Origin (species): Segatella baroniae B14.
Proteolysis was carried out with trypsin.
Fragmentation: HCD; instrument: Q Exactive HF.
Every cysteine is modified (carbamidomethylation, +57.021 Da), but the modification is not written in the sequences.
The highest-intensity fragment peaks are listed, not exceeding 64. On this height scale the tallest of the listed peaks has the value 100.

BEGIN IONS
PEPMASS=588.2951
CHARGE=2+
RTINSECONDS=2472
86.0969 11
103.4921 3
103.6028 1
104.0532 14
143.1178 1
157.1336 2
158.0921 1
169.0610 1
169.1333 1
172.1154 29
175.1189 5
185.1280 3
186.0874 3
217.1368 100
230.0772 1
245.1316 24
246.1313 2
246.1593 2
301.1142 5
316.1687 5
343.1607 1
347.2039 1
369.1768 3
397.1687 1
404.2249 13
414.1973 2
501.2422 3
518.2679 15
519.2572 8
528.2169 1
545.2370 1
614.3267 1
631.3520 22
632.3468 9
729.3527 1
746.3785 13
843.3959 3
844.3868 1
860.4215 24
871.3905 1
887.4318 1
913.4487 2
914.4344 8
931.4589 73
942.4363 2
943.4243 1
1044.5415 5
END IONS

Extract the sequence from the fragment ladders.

Precursor neutral mass is 1174.576 Da (m/z 588.2951, charge state 2+).

Series: y; read from: C-terminus; start: water plus a proton (19.018):
y1 175.1189: +156.1011 = R
y2 246.1593: +71.0404 = A
y3 347.2039: +101.0446 = T
y4 404.2249: +57.0210 = G
y5 518.2679: +114.0430 = N
y6 631.3520: +113.0841 = L/I
y7 746.3785: +115.0265 = D
y8 860.4215: +114.0430 = N
y9 931.4589: +71.0374 = A
y10 1044.5415: +113.0826 = L/I
Beyond the last y ion, up to the whole peptide (MH+): 131.04 = M

Reading from the N-terminal end, the b series starts at a proton (1.007):
b2 245.1316: +244.1243 = a mass that would fit F + P, or L/I + M
b3 316.1687: +71.0371 = A
b5 545.2370: +229.0683 = a mass that would fit D + N

It matches MIANDLNGTAR, which is 1174.576 Da by calculation. The ladders do not distinguish L from I.

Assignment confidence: firm, 99%
Marked peaks: y(1) +R at 175.1189 | y(2) +A at 246.1593 | y(3) +T at 347.2039 | y(4) +G at 404.2249 | y(5) +N at 518.2679 | y(6) +L at 631.3520 | y(7) +D at 746.3785 | y(8) +N at 860.4215 | y(9) +A at 931.4589 | y(10) +I at 1044.5415 | b(2) +MI at 245.1316 | b(3) +A at 316.1687 | b(5) +ND at 545.2370 | y(1)-NH3 at 158.0921 | y(5)-NH3 at 501.2422 | y(6)-NH3 at 614.3267 | y(7)-NH3 at 729.3527 | y(8)-NH3 at 843.3959 | y(9)-H2O at 913.4487 | y(9)-NH3 at 914.4344 | b(5)-NH3 at 528.2169 | a(2) at 217.1368 | int IA-CO at 157.1336 | int IA at 185.1280 | int AN at 186.0874 | int ND at 230.0772 | int AND at 301.1142 | int NDL at 343.1607 | int IAND at 414.1973 | Imm-L/I at 86.0969 | Imm-M at 104.0532